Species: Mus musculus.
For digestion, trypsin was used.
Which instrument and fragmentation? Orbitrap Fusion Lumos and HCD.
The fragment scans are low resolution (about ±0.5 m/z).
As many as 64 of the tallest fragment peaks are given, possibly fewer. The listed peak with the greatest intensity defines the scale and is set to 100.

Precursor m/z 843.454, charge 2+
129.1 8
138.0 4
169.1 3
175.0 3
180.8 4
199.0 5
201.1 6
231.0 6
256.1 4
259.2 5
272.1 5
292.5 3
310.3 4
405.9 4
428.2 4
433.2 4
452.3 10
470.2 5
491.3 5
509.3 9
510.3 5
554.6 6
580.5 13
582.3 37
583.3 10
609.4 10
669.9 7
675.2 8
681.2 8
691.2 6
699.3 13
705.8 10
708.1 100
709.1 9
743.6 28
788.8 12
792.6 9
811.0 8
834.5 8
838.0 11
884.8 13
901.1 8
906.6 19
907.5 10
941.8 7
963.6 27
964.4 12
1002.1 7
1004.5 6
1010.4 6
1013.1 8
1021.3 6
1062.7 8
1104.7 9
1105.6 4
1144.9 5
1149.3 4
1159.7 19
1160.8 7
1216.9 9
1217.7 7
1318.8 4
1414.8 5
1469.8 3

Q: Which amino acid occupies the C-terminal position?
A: Residue: arginine (R).

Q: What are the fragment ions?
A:
175.0 y1
428.2 y4
582.3 y6
906.6 y10
963.6 y11
1062.7 y12
1159.7 y13
580.5 y13^2
1216.9 y14
1414.8 y16
708.1 y16^2
743.6 y17^2
201.1 b2
272.1 b3
470.2 b5
1104.7 b13
256.1 y2-H2O
452.3 b5-H2O
509.3 b6-H2O
834.5 p-H2O^2
583.3 y6 iso1
907.5 y10 iso1
964.4 y11 iso1
1105.6 b13 iso1
1160.8 y13 iso1
1217.7 y14 iso1

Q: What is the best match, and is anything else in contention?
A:
- EAAPTGPVGPGAVPGPGVR (confidence 99%)

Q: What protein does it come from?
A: Neuronal tyrosine-phosphorylated phosphoinositide-3-kinase adapter 1 (Nyap1, Q6PFX7), residues 27 to 45.

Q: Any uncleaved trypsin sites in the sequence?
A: Count: 0.

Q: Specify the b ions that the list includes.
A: b2, b3, b5 and b13.